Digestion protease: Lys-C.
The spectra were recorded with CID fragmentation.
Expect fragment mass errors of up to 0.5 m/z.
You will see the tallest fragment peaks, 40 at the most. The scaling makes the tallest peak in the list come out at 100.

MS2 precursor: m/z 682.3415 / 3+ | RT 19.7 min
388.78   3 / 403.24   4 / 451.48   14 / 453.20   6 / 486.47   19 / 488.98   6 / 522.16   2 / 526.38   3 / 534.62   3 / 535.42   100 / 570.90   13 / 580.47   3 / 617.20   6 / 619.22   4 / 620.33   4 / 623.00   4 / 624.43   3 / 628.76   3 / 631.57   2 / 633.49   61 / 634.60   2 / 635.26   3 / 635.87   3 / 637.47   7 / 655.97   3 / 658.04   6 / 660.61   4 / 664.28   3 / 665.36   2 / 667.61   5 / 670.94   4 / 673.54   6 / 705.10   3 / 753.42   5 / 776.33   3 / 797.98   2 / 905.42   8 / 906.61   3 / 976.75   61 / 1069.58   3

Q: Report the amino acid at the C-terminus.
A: Lysine, i.e. K.

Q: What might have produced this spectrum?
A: [TMTpro]-AEEAAEAPS[Phospho]PAGEK[TMTpro]
Conf.: 0.99

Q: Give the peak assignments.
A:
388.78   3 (none) / 403.24   4 (none) / 451.48   14 (y1) / 453.20   6 (none) / 486.47   19 (y7-H3PO4^2+) / 488.98   6 (b7^2+) / 522.16   2 (none) / 526.38   3 (none) / 534.62   3 (none) / 535.42   100 (y7^2+) / 570.90   13 (y8^2+) / 580.47   3 (y2) / 617.20   6 (none) / 619.22   4 (none) / 620.33   4 (none) / 623.00   4 (none) / 624.43   3 (none) / 628.76   3 (none) / 631.57   2 (none) / 633.49   61 (none) / 634.60   2 (none) / 635.26   3 (none) / 635.87   3 (none) / 637.47   7 (y3) / 655.97   3 (b11-H3PO4^2+) / 658.04   6 (none) / 660.61   4 (none) / 664.28   3 (none) / 665.36   2 (none) / 667.61   5 (none) / 670.94   4 (y10^2+) / 673.54   6 (none) / 705.10   3 (b11^2+) / 753.42   5 (none) / 776.33   3 (none) / 797.98   2 (b13^2+) / 905.42   8 (b6) / 906.61   3 (b6 13C) / 976.75   61 (b7) / 1069.58   3 (y7)